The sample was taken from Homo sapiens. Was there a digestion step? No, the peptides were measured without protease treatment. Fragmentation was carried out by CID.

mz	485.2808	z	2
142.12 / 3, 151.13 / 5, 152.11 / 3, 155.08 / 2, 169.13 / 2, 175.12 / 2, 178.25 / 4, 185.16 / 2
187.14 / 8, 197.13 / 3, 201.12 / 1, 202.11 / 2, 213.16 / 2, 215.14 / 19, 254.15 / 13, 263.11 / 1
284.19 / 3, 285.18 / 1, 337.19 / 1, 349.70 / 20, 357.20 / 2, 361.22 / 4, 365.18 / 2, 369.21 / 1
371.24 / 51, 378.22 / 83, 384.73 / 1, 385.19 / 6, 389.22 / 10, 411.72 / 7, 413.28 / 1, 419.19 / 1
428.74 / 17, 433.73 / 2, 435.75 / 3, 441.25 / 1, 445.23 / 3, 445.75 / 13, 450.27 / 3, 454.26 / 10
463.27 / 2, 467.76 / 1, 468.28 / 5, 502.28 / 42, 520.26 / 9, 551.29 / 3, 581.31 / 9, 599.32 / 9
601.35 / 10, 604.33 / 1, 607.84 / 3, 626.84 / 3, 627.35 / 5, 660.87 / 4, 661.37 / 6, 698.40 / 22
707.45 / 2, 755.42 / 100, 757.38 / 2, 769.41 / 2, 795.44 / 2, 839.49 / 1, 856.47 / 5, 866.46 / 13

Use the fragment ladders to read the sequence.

For precursor m/z 485.2808 and charge 2+: neutral mass 968.547 Da.

y series read C-terminus first; origin at water plus a proton (19.018):
y1 175.12: +156.10 = R
y3 371.24: +196.12 = a gap consistent with P + V
y4 502.28: +131.04 = M
y5 601.35: +99.07 = V
y6 698.40: +97.05 = P
y7 755.42: +57.02 = G
y8 856.47: +101.05 = T
Step from the final y ion to the whole peptide (MH+): 113.08 = L/I

b ions: N-terminus first, starting mass one proton (1.007):
b2 215.14: +214.13 = a gap consistent with L/I + T
b4 369.21: +154.07 = a gap consistent with G + P
b5 468.28: +99.07 = V
b6 599.32: +131.04 = M
b8 795.44: +196.12 = a gap consistent with P + V
From the final b ion to the whole peptide (MH+ minus water): 156.10 = R

That gives LTGPVM[196.12]R; these steps do not settle the rest. L stands for leucine or isoleucine, which have the same mass.

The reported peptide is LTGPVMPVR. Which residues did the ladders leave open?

The gap of 196.12 is PV, calculated 196.121.
The peptide's calculated mass is 968.548 Da.

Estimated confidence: 99%
Peak identities: 155.08: int. GP | 175.12: y1 | 187.14: a2 | 197.13: b2-H2O | 215.14: b2 | 254.15: b3-H2O | 349.70: y6²⁺ | 369.21: b4 | 371.24: y3 | 378.22: y7²⁺ | 385.19: int. GPVM | 428.74: y8²⁺ | 450.27: b5-H2O | 468.28: b5 | 502.28: y4 | 581.31: b6-H2O | 599.32: b6 | 601.35: y5 | 698.40: y6 | 755.42: y7 | 795.44: b8 | 856.47: y8